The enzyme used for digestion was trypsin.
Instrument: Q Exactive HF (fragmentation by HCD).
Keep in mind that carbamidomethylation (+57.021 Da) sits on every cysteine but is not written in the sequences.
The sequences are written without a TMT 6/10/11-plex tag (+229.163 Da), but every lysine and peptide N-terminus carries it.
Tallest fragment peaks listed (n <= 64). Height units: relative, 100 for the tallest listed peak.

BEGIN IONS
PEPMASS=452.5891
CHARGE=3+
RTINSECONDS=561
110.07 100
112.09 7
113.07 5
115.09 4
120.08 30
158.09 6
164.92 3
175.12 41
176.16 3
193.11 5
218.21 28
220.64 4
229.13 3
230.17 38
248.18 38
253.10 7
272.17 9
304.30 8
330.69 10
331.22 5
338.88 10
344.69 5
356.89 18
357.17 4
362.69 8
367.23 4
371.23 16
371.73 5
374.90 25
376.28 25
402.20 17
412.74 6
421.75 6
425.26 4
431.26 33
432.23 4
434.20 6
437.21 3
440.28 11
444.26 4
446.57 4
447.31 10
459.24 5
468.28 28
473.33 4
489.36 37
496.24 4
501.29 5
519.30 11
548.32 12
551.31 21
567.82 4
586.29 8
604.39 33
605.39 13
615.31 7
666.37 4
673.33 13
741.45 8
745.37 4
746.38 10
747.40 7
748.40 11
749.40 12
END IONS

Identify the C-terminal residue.
Lysine [K].

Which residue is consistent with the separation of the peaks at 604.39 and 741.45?
The gap amounts to 137.06; the matching residue is histidine (H) at residue mass 137.06.

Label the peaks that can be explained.
376.28 is y1 +K, 489.36 is y2 +L, 604.39 is y3 +D, 741.45 is y4 +H, 371.23 is y4++, 331.22 is b1 +T, 468.28 is b2 +H, 615.31 is b3 +M(+15.99), 434.20 is b5++ +HD, 551.31 is b3-CH4SO, 440.28 is a2, 431.26 is p-CH4SO+++, 110.07 is imm. H, 230.17 is intact tag

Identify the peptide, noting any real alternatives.
THM(+15.99)HDLK - 0.99

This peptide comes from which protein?
Septin-5 (Septin5, Q9JJM9), residues 290 to 296; the same sequence is also encoded elsewhere (other genes: 1).

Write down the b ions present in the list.
b1, b2, b3 and b5.

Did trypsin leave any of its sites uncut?
The peptide contains none.